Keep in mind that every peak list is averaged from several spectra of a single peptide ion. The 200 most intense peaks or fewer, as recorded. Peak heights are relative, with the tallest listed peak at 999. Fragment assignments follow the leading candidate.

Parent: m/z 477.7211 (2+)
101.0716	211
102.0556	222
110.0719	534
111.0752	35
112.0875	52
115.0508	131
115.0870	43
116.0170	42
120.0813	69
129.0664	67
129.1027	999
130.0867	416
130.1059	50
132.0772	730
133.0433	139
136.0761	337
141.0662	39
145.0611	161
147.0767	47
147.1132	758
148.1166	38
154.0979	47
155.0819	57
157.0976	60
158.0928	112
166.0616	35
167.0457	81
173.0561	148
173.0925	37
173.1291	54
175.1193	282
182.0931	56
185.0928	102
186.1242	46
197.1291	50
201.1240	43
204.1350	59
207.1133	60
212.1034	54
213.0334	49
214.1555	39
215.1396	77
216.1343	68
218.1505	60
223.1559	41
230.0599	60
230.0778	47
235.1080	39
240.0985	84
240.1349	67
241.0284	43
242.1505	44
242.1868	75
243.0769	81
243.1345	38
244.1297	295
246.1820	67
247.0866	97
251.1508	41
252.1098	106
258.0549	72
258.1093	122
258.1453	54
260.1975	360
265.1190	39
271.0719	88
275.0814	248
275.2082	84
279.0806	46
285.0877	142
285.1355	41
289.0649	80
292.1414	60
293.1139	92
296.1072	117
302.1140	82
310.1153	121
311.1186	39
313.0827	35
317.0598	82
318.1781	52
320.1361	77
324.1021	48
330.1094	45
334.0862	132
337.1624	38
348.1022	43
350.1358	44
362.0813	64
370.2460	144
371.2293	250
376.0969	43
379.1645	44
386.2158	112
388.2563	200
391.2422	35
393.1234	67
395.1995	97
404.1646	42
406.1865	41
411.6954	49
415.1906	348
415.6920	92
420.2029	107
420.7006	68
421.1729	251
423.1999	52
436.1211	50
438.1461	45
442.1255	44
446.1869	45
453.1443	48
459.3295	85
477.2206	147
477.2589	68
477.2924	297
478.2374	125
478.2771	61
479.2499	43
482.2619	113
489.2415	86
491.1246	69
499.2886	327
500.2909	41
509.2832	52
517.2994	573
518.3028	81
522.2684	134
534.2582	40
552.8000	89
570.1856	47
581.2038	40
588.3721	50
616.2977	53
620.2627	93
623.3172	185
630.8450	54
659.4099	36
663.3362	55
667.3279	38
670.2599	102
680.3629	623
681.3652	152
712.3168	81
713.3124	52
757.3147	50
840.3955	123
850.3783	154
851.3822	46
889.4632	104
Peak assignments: 147.1132 y1 +K, 260.1975 y2 +L, 388.2563 y3 +Q, 517.2994 y4 +E, 680.3629 y5 +Y, 840.3955 y6 +C(+57.02), 275.0814 b2 +NC(+57.02), 438.1461 b3 +Y, 129.1027 y1-H2O, 130.0867 y1-NH3, 242.1868 y2-H2O, 370.2460 y3-H2O, 371.2293 y3-NH3, 499.2886 y4-H2O, 663.3362 y5-NH3, 411.6954 y6-H2O²⁺, 258.0549 b2-NH3, 247.0866 a2, 421.1729 YEQ internal, 453.1443 C(+57.02)YE internal, 534.2582 YEQL internal, 581.2038 C(+57.02)YEQ internal, 101.0716 Imm-Q, 102.0556 Imm-E, 133.0433 Imm-C(cam), 136.0761 Imm-Y, 130.1059 y1-H2O 13C, 148.1166 y1 13C, 500.2909 y4-H2O 13C, 518.3028 y4 13C, 681.3652 y5 13C
Matches:
* NC(+57.02)YEQLK | confident, 99%
Matched intensity: 41%

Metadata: Derived from Escherichia coli. Tandem mass spectra were obtained by HCD.